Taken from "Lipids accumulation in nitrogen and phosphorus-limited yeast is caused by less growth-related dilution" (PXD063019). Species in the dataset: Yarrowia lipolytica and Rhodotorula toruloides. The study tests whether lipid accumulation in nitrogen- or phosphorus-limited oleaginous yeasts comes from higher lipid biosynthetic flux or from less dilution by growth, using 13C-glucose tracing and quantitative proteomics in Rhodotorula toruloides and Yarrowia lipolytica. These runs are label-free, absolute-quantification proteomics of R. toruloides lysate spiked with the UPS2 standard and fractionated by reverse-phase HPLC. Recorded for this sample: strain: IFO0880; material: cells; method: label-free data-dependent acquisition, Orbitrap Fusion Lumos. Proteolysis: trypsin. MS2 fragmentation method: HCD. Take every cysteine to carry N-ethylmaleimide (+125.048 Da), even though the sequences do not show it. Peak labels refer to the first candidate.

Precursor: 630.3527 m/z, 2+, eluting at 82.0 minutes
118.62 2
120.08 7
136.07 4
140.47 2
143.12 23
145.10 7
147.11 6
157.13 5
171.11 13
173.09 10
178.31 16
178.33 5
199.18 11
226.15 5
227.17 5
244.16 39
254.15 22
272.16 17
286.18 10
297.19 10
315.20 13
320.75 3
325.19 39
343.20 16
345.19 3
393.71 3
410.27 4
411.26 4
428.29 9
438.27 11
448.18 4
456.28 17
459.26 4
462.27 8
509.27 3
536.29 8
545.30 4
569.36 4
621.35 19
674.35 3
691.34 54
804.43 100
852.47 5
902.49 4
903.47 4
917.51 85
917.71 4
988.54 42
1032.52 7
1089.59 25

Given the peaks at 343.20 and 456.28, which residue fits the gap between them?
Spacing 113.08 -> leucine or isoleucine (L/I), residue mass 113.08.

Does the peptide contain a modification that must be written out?
No, none.

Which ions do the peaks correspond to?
{"147.11": "y1", "244.16": "y2", "315.20": "y3", "462.27": "y4", "691.34": "y6", "804.43": "y7", "917.51": "y8", "459.26": "y8^2", "988.54": "y9", "1089.59": "y10", "545.30": "y10^2", "171.11": "b2", "272.16": "b3", "343.20": "b4", "456.28": "b5", "569.36": "b6", "226.15": "y2-H2O", "297.19": "y3-H2O", "393.71": "y7-H2O^2", "536.29": "y10-H2O^2", "254.15": "b3-H2O", "325.19": "b4-H2O", "438.27": "b5-H2O", "143.12": "a2", "428.29": "a5", "621.35": "p-H2O^2", "145.10": "internal-TA-CO", "173.09": "internal-TA", "199.18": "internal-LI-CO", "227.17": "internal-LI", "286.18": "internal-LTA", "448.18": "internal-NDFA", "120.08": "imm F"}

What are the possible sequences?
GLTALINDFAPK (confident, 99%)

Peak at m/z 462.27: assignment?
The peak at m/z 462.27 comes from y4, that is, the last 4 residues (FAPK), charge 1+.

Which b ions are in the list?
b2, b3, b4, b5 and b6.